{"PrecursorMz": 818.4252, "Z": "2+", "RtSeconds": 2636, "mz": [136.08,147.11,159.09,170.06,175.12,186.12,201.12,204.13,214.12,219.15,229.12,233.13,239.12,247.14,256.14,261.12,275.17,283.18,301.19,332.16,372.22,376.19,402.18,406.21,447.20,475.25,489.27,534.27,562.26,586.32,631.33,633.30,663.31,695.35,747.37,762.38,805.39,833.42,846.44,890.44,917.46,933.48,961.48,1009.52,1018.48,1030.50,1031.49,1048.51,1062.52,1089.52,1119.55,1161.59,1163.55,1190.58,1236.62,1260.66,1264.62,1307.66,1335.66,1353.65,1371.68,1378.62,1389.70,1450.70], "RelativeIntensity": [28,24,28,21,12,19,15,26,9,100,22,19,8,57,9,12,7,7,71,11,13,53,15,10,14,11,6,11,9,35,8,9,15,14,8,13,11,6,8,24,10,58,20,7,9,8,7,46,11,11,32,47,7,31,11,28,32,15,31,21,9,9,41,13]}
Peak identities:
* 147.11 = y1
* 186.12 = y2-H2O
* 201.12 = int. VE-CO
* 204.13 = y2
* 219.15 = a2
* 229.12 = int. VE
* 247.14 = b2
* 283.18 = y3-H2O
* 301.19 = y3
* 372.22 = y4
* 376.19 = b3
* 475.25 = b4
* 562.26 = int. FREE
* 695.35 = y12^2+
* 933.48 = y8
* 1030.50 = y9-H2O
* 1031.49 = y9-NH3
* 1048.51 = y9
* 1161.59 = y10
* 1236.62 = a10
* 1260.66 = y11
* 1264.62 = b10
* 1307.66 = a11
* 1335.66 = b11
* 1371.68 = y12-H2O
* 1389.70 = y12
Top hit: FVEVIDFREEAPGK - 0.99
Mods: none
Elemental formula: C75H114N18O23
Calculated monoisotopic mass: 1634.8304 Da
Matched intensity: 59%
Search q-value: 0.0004
Measured neutral mass: 1634.836 Da
Residues the ladder does not order: F1-V2, F7-E10

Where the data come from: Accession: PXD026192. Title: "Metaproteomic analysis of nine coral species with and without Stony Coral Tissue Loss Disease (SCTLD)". Conditions of this sample: organism: Meandrina meandrites; material: coral nubbin (tissue with skeleton). The enzyme used for digestion was trypsin. The instrument in this experiment was Orbitrap Fusion Lumos.